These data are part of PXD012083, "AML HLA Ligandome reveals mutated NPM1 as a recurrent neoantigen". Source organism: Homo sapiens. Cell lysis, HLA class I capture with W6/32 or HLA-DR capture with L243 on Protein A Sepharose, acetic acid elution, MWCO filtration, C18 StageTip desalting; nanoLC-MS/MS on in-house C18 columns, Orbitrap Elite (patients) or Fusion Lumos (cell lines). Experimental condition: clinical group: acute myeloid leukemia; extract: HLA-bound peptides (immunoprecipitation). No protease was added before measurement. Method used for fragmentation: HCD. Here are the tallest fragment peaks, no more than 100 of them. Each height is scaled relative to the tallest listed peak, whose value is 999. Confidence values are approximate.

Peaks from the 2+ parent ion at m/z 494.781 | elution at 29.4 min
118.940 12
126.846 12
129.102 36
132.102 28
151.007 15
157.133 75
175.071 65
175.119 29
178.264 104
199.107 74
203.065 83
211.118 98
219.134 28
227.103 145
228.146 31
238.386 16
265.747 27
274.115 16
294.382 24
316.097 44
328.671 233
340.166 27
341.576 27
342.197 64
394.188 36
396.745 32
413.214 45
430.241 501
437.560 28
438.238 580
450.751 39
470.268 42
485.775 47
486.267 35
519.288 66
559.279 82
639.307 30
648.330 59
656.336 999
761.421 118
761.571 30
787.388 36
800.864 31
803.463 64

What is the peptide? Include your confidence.
ARLEGRSSL
Posterior probability: 99%

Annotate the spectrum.
761.421 (y7), 211.118 (b2-NH3), 519.288 (y5), 342.197 (b6(2+)), 648.330 (y6), 485.775 (parent-H2O(2+)), 470.268 (b4), 450.751 (y8-NH3(2+)), 486.267 (parent-NH3(2+)), 228.146 (b2), 132.102 (y1), 219.134 (y2)

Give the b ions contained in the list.
b2, b4 and b6.